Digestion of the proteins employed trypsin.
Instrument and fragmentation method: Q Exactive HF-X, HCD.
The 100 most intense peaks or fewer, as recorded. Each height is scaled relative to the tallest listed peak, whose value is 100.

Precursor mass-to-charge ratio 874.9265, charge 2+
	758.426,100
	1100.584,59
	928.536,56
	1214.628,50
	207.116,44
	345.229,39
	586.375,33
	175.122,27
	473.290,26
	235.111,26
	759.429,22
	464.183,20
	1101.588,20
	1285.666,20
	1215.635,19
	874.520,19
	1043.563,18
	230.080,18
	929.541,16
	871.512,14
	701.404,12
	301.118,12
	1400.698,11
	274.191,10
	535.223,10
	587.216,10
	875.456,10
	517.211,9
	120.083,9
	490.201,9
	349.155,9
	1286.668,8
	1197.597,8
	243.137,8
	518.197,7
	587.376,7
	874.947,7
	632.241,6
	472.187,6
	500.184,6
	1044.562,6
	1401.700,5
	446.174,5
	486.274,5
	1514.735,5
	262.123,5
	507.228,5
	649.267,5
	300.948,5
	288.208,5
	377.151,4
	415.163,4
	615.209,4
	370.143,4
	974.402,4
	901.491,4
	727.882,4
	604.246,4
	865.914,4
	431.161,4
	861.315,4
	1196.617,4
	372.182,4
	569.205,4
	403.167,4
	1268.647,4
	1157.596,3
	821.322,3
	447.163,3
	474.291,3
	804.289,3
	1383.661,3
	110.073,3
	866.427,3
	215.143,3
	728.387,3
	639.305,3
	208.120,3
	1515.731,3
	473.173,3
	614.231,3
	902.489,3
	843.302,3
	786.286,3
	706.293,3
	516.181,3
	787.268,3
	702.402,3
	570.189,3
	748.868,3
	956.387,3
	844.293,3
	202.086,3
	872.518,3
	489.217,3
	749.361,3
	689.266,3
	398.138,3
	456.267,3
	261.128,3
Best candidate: SFNDANGDGIGDIQGIR (high, 99%)
Mods: none
Formula: C72H113N23O28
Mass error: +14.8 ppm
Explained intensity: 82%
Bonds covered: 15 of 16
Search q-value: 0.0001
Protein: Alpha,alpha-phosphotrehalase (treC, A0A1D2LT62)
Location: 18-34
Stretches of unproven order: S1-F2
Labelled peaks:
- 758.426: y7
- 1100.584: y11
- 928.536: y9
- 1214.628: y12
- 207.116: a2
- 345.229: y3
- 586.375: y5
- 175.122: y1
- 473.290: y4
- 235.111: b2
- 759.429: y7 M+1
- 464.183: b4
- 1101.588: y11 M+1
- 1285.666: y13
- 1215.635: y12 M+1
- 1043.563: y10
- 230.080: int ND
- 929.541: y9 M+1
- 871.512: y8
- 701.404: y6
- 301.118: int NDA
- 1400.698: y14
- 535.223: b5
- 517.211: b5-H2O
- 120.083: imm F
- 349.155: b3
- 1286.668: y13 M+1
- 1197.597: y12-NH3
- 518.197: b5-NH3
- 587.376: y5 M+1
- 632.241: b6-NH3
- 1044.562: y10 M+1
- 1401.700: y14 M+1
- 446.174: b4-H2O
- 1514.735: y15
- 262.123: int FN
- 507.228: a5
- 649.267: b6
- 288.208: y2
- 377.151: int FND
- 415.163: int NDAN
- 974.402: b10-NH3
- 865.914: parent-H2O^2
- 861.315: b9-NH3
- 1196.617: y12-H2O
- 1268.647: y13-NH3
- 821.322: b8
- 474.291: y4 M+1
- 804.289: b8-NH3
- 1383.661: y14-NH3
- 208.120: a2 M+1
- 1515.731: y15 M+1
- 706.293: b7
- 702.402: y6 M+1
- 748.868: y15-H2O^2
- 202.086: int ND-CO
- 872.518: y8 M+1
- 749.361: y15-NH3^2
- 689.266: b7-NH3
- 456.267: y4-NH3